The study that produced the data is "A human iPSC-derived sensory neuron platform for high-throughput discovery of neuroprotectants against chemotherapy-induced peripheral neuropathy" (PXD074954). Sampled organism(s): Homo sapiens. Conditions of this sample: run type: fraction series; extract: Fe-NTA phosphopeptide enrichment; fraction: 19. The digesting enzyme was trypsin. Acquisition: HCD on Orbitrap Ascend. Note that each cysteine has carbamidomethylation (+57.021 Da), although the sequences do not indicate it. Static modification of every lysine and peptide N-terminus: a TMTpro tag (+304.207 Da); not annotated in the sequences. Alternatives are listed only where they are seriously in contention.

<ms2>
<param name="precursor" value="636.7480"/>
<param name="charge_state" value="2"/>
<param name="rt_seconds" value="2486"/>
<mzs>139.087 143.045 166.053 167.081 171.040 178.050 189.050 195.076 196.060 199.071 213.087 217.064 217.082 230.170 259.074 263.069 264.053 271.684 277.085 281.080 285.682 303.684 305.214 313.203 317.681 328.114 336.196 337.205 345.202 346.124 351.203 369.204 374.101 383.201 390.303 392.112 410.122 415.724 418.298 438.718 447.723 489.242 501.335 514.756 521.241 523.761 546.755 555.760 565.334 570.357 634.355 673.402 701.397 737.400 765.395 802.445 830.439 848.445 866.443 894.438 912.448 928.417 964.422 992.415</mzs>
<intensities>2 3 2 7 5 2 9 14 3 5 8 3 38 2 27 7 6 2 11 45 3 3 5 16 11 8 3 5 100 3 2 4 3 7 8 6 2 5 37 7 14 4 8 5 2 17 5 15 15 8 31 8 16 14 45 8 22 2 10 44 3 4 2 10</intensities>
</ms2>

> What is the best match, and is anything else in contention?
LM[+15.9949]S[+79.9663]MEM[+15.9949]D (prob. 0.99)

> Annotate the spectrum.
y2-CH4SO at 217.08, y2-H2O at 263.07, y2 at 281.08, cleaved tag at 305.21, y3-CH4SO at 346.12, a1 at 390.30, y3-H2O at 392.11, y3 at 410.12, b1 at 418.30, b2-CH4SO at 501.34, b2 at 565.33, b3-H3PO4 at 634.36, b4-H3PO4 at 765.40, b5-H3PO4 at 894.44, b5-CH4SO at 928.42, a5 at 964.42, b5 at 992.42

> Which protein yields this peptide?
Prostaglandin F2 receptor negative regulator (PTGFRN, Q9P2B2), residues 873 to 879.

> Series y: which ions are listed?
y2 and y3.

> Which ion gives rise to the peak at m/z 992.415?
The m/z 992.415 peak is b5, meaning the first 5 residues (LMSME), charge 1+.